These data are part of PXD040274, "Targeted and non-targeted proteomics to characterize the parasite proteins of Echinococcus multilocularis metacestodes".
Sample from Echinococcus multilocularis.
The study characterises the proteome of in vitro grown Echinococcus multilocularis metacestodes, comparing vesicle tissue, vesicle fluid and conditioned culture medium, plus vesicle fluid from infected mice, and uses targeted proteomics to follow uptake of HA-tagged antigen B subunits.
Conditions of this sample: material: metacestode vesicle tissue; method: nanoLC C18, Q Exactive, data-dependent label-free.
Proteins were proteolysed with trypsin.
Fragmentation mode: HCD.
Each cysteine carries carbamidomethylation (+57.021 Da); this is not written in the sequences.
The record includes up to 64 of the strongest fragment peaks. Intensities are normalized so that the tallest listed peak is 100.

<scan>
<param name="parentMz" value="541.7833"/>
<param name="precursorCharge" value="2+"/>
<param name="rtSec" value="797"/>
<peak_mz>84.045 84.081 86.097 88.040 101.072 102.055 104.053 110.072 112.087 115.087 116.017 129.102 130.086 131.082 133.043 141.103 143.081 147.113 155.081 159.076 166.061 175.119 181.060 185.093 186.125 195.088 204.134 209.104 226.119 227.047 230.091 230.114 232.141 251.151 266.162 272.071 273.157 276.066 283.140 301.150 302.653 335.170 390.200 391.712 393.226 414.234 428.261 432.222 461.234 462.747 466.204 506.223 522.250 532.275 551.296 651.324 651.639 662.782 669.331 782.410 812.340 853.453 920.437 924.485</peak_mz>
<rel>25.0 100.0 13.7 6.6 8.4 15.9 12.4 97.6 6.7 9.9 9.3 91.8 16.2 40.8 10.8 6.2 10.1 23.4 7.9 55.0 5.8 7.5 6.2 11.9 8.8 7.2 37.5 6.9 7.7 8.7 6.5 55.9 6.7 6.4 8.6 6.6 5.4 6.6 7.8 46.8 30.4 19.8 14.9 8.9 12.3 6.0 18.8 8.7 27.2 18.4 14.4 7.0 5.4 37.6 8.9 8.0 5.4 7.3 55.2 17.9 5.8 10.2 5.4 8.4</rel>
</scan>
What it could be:
1) SAAAIHAAGEGK, 0.99
Modified residues: none; Chemical formula: C45H75N15O16; Theoretical neutral mass: 1081.5516 Da; Matched intensity: 78%; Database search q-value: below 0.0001; Protein: Annexin (EmuJ_000041300, A0A087VX61); Residues: 186-197; Measured neutral mass: 1081.552 Da; Order not fixed by the main ion series: S1-A2, G9-E10
Ion assignments:
y1	147.113
y2	204.134
y4	390.200
y5	461.234
y6	532.275
y7	669.331
y7++	335.170
y8	782.410
y8++	391.712
y9	853.453
y10	924.485
y10++	462.747
b2	159.076
b3	230.114
b4	301.150
b5	414.234
b6	551.296
y1-H2O	129.102
y1-NH3	130.086
y2-H2O	186.125
y7-H2O	651.324
b4-H2O	283.140
a2	131.082
a4	273.157
int AA-CO	115.087
int AA	143.081
int HA	209.104
int IH	251.151
int AAIH	393.226
E-H2O immonium	84.045
K-NH3 immonium	84.081
L/I immonium	86.097
E immonium	102.055
H immonium	110.072